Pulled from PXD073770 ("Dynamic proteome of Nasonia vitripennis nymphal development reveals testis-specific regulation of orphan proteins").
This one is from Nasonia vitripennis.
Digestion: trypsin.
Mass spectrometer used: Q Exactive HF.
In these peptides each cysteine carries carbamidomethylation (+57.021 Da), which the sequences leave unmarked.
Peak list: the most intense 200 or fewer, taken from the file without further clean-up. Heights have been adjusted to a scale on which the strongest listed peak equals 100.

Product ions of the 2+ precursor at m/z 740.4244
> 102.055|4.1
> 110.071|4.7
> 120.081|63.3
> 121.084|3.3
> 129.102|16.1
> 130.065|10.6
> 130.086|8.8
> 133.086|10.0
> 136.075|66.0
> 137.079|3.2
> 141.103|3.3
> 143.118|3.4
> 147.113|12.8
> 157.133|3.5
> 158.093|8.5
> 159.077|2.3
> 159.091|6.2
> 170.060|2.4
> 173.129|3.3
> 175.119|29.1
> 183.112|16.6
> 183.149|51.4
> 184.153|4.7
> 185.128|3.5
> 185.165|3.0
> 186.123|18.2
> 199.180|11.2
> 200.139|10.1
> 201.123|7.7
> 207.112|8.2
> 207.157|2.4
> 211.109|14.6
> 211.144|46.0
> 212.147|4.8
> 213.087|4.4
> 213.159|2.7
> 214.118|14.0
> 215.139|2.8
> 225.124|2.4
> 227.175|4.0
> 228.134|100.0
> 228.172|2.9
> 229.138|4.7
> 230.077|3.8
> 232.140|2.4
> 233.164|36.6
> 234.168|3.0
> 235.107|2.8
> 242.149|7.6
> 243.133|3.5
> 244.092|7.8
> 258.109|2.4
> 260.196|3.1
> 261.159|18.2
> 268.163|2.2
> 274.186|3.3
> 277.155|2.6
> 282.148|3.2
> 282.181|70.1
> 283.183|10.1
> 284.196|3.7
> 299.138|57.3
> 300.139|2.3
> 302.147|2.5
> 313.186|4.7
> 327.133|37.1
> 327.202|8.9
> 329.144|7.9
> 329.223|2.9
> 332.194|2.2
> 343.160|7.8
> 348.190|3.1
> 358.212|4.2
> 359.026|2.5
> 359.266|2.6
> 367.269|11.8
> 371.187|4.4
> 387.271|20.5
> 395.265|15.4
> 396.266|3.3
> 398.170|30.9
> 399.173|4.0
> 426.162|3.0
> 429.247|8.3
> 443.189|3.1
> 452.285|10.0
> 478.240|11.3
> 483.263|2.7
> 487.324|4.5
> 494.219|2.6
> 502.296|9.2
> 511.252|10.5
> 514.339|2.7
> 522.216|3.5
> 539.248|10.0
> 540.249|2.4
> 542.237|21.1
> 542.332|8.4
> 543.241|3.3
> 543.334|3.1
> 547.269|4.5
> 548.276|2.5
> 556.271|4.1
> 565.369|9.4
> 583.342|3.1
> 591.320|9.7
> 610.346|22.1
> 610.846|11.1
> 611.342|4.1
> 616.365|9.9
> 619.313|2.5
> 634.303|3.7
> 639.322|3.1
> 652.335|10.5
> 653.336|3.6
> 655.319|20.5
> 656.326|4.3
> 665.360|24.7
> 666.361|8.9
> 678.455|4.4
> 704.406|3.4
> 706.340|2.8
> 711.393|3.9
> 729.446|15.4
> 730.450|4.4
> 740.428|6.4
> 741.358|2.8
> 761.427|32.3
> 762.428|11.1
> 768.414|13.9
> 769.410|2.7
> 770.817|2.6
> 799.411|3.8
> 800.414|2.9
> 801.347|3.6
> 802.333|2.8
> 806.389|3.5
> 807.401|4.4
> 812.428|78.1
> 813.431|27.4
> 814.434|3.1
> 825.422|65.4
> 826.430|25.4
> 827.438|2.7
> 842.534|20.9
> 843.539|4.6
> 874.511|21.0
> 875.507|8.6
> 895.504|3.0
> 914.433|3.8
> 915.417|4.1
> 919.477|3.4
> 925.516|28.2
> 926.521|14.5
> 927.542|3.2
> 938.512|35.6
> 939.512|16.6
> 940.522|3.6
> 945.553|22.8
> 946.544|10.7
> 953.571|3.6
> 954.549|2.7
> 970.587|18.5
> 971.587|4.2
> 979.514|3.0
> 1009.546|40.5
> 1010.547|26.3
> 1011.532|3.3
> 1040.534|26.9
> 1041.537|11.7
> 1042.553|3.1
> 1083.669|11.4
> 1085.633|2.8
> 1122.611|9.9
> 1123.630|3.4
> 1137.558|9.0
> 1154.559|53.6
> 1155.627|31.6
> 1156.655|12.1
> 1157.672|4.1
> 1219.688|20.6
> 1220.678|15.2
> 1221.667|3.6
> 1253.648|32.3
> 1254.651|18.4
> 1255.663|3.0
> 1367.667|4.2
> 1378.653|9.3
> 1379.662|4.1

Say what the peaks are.
282.181 int. PLA, 136.075 immonium Y, 825.422 y7, 120.081 immonium F, 1009.546 y9, 233.164 a2, 938.512 y8, 761.427 y7-CH4SO, 175.119 y1, 1010.547 y9 13C, 826.430 y7 13C, 945.553 y9-CH4SO, 610.346 y11^2, 542.237 y4, 874.511 y8-CH4SO, 1219.688 y11, 655.319 y5, 261.159 b2, 939.512 y8 13C, 395.265 int. LPLA, 768.414 y6, 1083.669 b10-H2O, 478.240 y4-CH4SO, 610.846 y11^2 13C, 762.428 y7-CH4SO 13C, 283.183 int. PLA 13C, 452.285 int. PLALG, 591.320 y5-CH4SO, 565.369 int. PLALGL, 875.507 y8-CH4SO 13C, 158.093 y1-NH3, 542.332 b5, 242.149 int. ALG, 656.326 y5 13C, 358.212 b3, 611.342 y11^2 13C2, 284.196 int. LGL, 940.522 y8 13C2, 704.406 y6-CH4SO, 543.241 y4 13C, 396.266 int. LPLA 13C, 121.084 immonium F 13C, 137.079 immonium Y 13C, 543.334 b5 13C, 234.168 a2 13C, 514.339 a5, 827.438 y7 13C2, 232.140 y2

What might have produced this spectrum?
FLPLALGLIYM(ox)GR [0.99]
Further peaks fit a co-eluting peptide: INVNDIFYDLVR, charge 2, m/z 740.89; its peaks: 228.134 b2, 274.186 y2, 327.202 b3, 387.271 y3, 502.296 y4, 556.271 b5, 665.360 y5, 812.428 y6, 925.516 y7, 1040.534 y8, 1253.648 y10